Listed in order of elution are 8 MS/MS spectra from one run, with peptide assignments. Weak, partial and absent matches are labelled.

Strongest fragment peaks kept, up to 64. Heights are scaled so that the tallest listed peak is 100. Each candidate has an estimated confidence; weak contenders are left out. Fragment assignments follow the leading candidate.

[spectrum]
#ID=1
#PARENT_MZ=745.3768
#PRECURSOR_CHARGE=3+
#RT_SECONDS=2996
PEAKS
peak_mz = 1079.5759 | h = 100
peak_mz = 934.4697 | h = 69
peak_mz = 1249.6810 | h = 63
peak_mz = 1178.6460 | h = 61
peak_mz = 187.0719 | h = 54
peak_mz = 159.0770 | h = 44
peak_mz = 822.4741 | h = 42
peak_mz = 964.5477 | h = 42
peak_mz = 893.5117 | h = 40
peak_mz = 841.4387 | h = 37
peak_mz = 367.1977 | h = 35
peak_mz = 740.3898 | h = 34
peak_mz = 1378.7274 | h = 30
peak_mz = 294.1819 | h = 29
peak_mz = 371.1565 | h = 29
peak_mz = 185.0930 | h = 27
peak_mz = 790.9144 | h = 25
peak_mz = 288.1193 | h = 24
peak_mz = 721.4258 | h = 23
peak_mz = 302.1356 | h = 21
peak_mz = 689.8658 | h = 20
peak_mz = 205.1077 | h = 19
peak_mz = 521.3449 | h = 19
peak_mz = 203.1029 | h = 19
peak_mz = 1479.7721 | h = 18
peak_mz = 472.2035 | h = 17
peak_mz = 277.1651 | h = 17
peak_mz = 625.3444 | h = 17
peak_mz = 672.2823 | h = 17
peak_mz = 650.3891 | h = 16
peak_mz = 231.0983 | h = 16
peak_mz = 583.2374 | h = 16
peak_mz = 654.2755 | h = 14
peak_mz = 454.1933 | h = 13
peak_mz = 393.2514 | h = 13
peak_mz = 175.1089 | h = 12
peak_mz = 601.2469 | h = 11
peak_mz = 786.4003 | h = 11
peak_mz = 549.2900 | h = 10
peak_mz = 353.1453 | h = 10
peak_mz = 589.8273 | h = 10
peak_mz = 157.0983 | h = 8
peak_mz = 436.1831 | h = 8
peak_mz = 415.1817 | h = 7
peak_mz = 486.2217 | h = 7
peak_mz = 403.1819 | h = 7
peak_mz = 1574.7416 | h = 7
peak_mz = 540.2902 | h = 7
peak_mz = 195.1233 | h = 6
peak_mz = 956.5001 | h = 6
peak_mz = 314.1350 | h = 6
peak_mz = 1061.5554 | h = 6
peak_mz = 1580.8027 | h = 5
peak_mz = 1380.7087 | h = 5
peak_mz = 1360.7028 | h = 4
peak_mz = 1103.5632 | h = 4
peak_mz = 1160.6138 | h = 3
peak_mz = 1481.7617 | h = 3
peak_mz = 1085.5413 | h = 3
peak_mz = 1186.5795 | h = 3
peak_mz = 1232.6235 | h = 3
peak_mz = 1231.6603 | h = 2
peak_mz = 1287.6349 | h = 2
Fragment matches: nothing assigned
ID: unknown

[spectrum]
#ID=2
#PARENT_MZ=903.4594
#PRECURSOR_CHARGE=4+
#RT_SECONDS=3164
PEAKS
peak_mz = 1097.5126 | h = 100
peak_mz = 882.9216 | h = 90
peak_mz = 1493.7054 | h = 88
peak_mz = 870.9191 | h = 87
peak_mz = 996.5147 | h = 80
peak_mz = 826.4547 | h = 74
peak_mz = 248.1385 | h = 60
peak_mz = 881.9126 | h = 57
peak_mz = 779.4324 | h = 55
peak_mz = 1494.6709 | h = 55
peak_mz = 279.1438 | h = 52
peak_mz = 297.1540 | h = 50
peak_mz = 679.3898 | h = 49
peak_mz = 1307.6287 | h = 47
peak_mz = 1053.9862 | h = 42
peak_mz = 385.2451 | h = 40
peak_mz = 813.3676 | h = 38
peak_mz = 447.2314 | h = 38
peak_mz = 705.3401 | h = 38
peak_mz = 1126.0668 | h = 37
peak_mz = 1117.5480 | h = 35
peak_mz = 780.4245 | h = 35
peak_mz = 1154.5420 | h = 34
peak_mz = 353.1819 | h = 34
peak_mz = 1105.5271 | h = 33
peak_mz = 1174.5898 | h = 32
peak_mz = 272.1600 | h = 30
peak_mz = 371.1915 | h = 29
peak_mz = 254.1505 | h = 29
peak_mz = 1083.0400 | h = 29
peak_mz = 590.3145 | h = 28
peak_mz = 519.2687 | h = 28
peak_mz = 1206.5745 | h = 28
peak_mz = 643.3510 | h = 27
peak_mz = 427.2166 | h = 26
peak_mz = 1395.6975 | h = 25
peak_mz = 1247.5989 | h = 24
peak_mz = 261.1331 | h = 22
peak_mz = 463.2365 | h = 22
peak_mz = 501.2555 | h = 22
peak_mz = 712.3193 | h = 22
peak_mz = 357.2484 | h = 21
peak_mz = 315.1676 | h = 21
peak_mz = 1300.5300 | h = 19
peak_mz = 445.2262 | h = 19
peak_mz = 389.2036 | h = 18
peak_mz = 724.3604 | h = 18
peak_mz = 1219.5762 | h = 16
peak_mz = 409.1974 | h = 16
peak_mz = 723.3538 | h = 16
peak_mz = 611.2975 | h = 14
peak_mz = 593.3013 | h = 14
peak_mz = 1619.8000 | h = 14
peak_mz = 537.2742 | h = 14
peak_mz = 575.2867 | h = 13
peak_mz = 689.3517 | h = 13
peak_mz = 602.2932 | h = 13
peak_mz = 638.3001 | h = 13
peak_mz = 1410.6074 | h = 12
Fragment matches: nothing assigned
ID: no peptide assigned

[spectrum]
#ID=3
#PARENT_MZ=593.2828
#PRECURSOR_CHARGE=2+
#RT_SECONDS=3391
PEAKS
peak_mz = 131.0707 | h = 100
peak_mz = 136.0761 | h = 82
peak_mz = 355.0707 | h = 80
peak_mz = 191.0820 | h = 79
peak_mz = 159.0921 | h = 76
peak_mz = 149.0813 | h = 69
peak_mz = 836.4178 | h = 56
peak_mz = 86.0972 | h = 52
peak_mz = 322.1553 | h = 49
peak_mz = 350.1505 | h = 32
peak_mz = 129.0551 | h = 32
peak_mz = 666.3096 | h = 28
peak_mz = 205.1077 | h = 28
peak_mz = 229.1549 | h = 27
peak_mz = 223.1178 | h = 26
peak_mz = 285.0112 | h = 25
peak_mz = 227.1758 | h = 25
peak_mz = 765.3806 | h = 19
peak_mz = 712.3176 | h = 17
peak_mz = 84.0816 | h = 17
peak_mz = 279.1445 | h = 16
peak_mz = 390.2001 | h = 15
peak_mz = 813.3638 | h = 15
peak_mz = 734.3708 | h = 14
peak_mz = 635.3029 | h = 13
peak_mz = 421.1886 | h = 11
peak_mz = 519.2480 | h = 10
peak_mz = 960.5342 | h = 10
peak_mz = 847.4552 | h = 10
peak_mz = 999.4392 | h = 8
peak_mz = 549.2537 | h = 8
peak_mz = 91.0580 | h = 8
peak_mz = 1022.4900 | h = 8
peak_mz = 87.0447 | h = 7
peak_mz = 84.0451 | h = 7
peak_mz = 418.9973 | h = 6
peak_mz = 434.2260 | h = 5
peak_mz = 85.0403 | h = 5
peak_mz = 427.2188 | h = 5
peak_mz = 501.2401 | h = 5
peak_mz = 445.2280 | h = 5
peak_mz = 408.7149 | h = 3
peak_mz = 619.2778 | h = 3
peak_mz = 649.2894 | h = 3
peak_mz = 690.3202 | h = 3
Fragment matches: 390.2001 [y3] | 519.2480 [y4] | 666.3096 [y5] | 765.3806 [y6] | 836.4178 [y7] | 1022.4900 [y8] | 350.1505 [b2] | 421.1886 [b3] | 649.2894 [y5-NH3] | 322.1553 [a2] | 84.0451 [Imm-E-H2O] | 84.0816 [Imm-K-NH3] | 136.0761 [Imm-Y] | 159.0921 [Imm-W]
ID: YWAVFENEK, 99%
Modifications: none
Bond coverage: 6 of 8
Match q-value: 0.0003

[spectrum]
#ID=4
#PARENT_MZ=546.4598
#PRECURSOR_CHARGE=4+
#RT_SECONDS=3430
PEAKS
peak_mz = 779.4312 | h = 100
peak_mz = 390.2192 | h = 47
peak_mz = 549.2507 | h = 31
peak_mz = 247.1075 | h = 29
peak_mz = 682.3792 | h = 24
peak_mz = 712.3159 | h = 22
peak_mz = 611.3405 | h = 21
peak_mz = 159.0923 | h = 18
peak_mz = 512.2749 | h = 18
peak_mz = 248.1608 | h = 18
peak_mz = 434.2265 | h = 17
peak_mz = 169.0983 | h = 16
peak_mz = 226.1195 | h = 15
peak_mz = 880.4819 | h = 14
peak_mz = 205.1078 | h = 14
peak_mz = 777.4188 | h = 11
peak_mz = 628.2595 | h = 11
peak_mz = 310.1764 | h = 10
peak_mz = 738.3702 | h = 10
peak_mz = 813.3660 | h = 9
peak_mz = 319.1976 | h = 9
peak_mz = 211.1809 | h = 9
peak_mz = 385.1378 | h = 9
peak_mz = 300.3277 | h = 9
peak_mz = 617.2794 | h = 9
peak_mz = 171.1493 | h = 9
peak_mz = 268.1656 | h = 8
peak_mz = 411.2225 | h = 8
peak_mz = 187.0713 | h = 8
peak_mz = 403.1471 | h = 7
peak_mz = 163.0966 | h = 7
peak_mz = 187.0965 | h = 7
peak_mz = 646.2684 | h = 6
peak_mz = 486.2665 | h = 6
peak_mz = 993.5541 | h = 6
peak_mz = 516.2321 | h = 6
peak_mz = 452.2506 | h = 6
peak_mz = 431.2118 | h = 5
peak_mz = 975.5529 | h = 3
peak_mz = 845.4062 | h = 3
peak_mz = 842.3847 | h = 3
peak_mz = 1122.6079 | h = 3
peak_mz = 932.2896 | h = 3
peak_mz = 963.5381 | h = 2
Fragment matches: nothing assigned
ID: none found

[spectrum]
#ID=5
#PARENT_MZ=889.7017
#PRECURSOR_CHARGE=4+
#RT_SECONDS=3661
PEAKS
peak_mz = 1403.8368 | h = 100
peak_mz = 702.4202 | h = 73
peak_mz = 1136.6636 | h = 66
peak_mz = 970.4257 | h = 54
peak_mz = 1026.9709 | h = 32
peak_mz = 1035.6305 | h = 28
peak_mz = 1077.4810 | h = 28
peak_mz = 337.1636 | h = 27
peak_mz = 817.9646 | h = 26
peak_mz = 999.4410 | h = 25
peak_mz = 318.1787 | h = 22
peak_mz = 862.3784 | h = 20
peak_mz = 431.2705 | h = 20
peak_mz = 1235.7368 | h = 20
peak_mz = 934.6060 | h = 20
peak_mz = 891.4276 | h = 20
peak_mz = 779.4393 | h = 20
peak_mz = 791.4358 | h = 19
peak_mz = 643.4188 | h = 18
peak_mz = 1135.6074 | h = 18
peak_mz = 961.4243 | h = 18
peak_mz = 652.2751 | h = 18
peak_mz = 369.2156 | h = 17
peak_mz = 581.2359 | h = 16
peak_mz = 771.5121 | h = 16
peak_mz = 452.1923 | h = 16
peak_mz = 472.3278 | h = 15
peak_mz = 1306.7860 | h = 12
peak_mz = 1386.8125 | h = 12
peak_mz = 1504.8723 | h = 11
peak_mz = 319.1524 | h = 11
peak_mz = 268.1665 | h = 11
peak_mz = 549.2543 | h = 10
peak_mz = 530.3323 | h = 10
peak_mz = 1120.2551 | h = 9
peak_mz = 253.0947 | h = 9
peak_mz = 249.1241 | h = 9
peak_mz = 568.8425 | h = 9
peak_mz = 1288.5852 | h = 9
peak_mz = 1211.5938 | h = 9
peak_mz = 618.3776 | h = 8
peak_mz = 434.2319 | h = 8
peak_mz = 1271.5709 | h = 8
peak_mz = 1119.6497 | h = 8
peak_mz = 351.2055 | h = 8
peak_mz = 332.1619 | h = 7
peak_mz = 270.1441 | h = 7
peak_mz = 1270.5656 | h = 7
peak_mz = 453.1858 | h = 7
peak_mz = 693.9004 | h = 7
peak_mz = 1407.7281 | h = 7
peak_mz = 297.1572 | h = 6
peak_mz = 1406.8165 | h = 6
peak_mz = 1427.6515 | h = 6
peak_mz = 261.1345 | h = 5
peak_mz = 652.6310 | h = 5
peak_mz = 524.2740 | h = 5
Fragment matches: nothing assigned
ID: none found

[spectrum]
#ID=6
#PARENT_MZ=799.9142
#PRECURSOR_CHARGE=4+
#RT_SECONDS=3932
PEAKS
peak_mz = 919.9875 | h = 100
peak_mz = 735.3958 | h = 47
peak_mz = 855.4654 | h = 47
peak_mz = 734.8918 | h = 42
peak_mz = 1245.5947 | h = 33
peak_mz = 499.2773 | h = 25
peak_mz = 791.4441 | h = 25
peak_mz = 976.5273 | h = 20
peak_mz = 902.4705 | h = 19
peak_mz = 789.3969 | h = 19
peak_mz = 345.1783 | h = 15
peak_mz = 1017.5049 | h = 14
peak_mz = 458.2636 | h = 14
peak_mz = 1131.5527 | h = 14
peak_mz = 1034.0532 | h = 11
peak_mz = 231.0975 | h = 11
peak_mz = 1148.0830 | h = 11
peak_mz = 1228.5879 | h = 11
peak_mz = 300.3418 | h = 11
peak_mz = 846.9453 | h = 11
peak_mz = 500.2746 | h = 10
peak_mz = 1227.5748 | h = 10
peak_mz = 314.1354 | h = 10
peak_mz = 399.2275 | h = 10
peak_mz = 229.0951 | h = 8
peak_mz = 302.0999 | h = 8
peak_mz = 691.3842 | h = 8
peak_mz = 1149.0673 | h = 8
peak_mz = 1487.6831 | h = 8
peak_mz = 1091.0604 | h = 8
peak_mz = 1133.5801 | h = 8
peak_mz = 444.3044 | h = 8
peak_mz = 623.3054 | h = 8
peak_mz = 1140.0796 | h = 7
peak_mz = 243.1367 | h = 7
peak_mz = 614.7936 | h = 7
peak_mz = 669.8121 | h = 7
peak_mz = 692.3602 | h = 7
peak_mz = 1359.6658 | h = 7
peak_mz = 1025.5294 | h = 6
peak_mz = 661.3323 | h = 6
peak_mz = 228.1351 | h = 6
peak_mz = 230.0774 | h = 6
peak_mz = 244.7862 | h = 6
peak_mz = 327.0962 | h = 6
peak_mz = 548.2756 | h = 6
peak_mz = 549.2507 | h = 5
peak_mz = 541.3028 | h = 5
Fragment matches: nothing assigned
ID: no confident match

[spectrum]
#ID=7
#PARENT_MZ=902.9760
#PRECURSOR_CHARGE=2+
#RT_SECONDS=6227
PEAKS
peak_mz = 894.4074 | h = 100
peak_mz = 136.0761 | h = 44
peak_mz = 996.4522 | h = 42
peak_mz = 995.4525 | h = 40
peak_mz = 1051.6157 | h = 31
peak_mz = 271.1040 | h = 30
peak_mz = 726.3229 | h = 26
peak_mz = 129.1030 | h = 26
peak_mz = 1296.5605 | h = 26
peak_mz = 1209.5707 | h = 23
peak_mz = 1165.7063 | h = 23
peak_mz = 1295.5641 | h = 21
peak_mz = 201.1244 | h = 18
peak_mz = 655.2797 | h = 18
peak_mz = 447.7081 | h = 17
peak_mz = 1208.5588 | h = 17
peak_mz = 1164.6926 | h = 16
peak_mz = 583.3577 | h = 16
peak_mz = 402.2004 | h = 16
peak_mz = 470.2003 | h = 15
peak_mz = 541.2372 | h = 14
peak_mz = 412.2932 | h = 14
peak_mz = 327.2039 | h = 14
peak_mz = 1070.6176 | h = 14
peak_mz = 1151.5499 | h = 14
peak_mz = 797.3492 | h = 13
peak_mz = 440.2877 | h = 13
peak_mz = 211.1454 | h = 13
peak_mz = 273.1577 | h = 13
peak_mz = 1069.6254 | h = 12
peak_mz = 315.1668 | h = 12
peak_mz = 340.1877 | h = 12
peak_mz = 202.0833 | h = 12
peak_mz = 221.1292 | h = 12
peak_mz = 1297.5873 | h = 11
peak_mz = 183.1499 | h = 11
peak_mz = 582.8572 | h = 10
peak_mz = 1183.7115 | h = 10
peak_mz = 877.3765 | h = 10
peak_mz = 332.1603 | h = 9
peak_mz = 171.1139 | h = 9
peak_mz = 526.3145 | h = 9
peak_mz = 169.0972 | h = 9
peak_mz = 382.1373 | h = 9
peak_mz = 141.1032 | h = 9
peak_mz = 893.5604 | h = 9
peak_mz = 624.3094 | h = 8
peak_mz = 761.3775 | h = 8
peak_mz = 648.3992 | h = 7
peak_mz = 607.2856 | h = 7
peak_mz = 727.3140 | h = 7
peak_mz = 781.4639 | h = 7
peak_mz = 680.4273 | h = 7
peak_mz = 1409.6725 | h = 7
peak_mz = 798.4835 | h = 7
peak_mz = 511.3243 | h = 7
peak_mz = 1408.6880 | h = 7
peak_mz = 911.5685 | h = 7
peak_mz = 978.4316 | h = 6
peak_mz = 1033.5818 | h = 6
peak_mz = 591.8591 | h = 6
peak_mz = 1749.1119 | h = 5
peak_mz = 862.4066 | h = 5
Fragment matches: nothing assigned
ID: not identified

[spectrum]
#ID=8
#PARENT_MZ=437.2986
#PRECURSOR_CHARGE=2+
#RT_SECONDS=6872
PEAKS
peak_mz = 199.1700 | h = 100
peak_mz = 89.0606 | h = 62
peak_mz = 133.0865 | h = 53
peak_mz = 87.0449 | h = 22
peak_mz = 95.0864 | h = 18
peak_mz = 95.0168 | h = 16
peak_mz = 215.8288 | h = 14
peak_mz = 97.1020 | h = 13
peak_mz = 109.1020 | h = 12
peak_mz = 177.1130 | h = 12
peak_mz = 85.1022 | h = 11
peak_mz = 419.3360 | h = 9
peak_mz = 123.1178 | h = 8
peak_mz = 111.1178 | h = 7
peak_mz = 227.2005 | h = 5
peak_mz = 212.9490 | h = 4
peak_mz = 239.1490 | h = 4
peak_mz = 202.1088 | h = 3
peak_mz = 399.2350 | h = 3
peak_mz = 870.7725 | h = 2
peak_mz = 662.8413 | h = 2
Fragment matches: nothing assigned
ID: unknown

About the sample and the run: Derived from Plasmodium falciparum 3D7. Formaldehyde cross-linked ring-stage parasites, nuclear chromatin sonicated, anti-HA immunoprecipitation of dCas9-3HA, on-bead trypsin/LysC digestion, C18 StageTip desalting; nanoLC-MS/MS data-dependent label-free on Q Exactive HF-X. Experimental condition: strain: 3D7. Proteins were proteolysed with trypsin. Instrument used: Q Exactive HF-X. Fragmentation used: HCD.